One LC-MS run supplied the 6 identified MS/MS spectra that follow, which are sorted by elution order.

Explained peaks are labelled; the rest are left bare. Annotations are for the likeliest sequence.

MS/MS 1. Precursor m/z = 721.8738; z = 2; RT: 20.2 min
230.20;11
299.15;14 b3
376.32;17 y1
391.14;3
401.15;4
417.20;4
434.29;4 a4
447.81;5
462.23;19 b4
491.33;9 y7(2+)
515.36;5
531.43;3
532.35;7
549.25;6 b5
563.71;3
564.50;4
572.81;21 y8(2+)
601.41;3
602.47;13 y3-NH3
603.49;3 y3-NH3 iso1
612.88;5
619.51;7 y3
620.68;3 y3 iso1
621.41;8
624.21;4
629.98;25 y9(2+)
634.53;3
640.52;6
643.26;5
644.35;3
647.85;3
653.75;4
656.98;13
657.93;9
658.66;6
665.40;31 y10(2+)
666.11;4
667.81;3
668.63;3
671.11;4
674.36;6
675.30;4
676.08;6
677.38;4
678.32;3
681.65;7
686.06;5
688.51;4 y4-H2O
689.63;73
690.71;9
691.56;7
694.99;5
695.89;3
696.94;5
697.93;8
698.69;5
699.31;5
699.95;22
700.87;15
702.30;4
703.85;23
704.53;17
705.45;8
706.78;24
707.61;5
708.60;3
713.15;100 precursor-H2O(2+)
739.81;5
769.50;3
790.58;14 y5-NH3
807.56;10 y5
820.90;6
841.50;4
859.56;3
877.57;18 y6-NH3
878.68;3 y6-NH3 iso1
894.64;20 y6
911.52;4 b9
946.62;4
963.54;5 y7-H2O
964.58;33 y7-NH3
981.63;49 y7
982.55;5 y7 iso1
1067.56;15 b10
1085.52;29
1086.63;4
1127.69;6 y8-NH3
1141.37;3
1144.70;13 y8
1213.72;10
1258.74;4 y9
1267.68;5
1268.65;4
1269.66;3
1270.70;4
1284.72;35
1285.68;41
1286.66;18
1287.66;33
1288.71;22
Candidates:
1. (ac)-AANYSSTSSRK(tmt), probability 99%

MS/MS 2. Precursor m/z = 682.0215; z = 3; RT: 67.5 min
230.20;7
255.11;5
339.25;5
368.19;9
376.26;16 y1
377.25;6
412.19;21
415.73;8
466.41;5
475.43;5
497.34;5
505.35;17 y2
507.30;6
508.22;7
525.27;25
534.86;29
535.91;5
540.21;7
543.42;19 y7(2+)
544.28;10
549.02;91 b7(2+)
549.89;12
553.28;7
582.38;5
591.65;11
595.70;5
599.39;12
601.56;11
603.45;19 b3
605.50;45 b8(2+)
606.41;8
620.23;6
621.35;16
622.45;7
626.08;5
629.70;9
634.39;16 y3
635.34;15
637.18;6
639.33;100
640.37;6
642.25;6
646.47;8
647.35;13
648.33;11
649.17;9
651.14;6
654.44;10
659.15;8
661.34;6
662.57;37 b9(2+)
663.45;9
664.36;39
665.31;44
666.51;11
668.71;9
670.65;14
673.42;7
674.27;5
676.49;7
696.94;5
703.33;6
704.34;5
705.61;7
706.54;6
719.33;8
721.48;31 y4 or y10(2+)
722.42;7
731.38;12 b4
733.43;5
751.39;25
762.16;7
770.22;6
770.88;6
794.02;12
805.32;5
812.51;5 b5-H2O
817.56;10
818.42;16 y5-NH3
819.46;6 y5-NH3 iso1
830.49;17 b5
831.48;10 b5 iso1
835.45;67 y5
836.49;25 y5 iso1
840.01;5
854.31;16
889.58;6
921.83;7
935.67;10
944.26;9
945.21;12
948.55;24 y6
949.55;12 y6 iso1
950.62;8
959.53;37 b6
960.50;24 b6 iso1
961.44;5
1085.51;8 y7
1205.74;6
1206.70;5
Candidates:
1. (tmt)-VC(cam)NQVEHLNSEEK(tmt), probability 99%

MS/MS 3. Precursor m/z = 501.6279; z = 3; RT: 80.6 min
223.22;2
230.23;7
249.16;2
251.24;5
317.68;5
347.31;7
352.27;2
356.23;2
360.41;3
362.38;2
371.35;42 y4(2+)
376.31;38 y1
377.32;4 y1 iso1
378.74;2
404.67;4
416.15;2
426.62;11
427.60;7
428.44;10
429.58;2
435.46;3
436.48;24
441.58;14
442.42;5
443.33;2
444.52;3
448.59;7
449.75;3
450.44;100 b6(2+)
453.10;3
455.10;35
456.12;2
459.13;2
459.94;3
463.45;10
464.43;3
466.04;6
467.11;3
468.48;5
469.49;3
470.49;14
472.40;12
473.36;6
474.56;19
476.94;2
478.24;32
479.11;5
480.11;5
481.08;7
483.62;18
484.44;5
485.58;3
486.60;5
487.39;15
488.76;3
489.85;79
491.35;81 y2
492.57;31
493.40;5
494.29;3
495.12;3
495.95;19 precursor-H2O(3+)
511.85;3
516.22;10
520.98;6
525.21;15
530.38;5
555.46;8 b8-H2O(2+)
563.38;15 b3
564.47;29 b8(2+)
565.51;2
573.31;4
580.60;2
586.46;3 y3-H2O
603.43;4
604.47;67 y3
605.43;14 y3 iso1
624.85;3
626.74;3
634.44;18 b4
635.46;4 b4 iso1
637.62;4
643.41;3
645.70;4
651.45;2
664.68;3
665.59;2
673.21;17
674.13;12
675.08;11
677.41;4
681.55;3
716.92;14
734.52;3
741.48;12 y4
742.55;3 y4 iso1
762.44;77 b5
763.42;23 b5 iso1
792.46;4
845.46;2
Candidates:
1. (tmt)-GYIAQHLDK(tmt), probability 99%

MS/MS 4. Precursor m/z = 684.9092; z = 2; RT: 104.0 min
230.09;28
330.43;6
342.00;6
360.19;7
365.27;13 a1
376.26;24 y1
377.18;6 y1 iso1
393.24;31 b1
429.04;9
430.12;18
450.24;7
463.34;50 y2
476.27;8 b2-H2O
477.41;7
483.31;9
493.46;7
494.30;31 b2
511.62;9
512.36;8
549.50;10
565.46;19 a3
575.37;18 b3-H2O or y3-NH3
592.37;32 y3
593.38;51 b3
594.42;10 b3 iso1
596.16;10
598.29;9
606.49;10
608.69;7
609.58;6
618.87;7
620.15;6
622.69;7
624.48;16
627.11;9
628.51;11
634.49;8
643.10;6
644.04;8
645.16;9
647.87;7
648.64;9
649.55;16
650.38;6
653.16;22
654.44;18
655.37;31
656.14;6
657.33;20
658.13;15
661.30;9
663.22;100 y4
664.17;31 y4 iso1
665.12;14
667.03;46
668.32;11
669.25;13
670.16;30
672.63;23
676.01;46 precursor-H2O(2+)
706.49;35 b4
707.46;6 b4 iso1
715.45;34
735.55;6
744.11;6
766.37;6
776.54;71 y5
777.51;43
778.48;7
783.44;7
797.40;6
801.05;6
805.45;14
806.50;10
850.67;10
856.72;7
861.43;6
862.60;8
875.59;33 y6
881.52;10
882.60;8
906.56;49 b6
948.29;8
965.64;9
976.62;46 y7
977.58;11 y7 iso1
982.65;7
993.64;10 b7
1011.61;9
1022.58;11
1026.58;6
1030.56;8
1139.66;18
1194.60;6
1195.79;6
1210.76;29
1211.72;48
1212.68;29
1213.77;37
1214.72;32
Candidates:
1. (tmt)-YTVLAESK(tmt), probability 99%

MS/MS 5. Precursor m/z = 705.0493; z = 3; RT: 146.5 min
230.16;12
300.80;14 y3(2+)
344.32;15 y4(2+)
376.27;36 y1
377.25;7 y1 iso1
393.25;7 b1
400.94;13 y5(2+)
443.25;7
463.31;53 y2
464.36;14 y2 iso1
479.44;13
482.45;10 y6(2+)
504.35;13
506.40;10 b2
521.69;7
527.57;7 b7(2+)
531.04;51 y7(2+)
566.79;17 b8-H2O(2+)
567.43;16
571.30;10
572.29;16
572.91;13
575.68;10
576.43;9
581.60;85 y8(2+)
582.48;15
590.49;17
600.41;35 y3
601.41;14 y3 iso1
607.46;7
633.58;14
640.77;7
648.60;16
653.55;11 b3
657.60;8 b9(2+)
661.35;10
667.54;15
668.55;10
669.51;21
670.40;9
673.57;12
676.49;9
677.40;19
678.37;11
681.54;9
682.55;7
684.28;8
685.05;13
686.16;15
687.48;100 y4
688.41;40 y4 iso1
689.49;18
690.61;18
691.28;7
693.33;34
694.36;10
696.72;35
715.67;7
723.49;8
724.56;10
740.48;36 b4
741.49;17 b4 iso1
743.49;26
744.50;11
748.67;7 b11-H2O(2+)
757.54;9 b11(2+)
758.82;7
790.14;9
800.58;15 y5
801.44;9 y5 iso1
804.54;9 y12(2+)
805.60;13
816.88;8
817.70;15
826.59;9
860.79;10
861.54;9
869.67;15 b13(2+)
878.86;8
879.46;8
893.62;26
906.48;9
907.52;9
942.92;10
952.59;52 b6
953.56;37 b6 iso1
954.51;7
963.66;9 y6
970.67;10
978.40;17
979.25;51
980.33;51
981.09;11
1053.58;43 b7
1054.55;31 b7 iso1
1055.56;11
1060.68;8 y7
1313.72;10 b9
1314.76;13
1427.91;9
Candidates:
1. (tmt)-YIFSPDTPYISHSK(tmt), probability 99%

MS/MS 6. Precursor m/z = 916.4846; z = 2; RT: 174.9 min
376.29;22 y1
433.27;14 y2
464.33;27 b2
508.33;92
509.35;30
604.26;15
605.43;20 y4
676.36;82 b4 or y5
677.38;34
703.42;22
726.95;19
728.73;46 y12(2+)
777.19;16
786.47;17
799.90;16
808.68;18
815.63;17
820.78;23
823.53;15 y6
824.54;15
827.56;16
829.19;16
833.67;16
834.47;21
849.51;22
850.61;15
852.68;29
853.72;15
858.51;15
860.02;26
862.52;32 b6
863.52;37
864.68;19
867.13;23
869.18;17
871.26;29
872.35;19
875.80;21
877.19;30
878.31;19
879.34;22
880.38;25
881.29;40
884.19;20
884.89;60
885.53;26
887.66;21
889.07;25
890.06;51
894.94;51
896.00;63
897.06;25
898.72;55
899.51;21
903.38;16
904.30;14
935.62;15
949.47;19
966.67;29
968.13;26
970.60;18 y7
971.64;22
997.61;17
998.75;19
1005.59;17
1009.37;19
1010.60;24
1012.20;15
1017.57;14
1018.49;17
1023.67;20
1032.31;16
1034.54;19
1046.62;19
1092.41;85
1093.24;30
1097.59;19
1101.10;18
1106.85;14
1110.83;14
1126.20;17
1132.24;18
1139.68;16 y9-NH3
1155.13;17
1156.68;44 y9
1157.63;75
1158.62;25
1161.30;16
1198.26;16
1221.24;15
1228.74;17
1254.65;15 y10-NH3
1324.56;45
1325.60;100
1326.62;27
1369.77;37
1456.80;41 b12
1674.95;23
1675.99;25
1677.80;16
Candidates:
1. (tmt)-FSPDGEFFATAGK(tmt), probability 90%

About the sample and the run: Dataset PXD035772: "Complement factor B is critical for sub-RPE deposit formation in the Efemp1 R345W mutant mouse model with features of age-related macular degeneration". The origin of the sample is Mus musculus. Proteolysis: trypsin. Peptides were fragmented with CID and the spectra were recorded on Orbitrap Fusion Lumos. MS2 resolution: low (0.5 m/z tolerance).